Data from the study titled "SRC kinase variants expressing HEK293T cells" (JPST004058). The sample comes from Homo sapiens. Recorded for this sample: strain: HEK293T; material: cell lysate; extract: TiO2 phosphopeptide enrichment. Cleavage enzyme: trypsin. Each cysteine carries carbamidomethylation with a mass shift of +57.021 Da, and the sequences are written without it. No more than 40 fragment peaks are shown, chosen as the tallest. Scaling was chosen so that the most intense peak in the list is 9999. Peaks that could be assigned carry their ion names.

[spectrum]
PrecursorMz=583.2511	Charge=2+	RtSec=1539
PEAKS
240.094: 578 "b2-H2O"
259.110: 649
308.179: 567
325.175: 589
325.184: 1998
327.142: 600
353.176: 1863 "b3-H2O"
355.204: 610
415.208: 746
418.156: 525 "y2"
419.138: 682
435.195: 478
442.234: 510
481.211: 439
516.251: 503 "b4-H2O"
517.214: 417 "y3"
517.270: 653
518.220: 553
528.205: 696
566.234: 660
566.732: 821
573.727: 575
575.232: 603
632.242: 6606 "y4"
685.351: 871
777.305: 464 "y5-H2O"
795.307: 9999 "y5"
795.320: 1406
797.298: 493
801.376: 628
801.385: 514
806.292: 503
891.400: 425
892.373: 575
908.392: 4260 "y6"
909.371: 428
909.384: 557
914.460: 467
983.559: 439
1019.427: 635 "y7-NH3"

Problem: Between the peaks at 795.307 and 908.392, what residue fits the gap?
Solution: Measured gap 113.085 versus residue mass 113.084: a match to leucine or isoleucine (L/I).

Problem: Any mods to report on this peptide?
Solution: Yes: phosphorylation on Y7.

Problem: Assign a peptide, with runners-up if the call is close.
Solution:
1. EQIYDVY(+79.97)R (99%)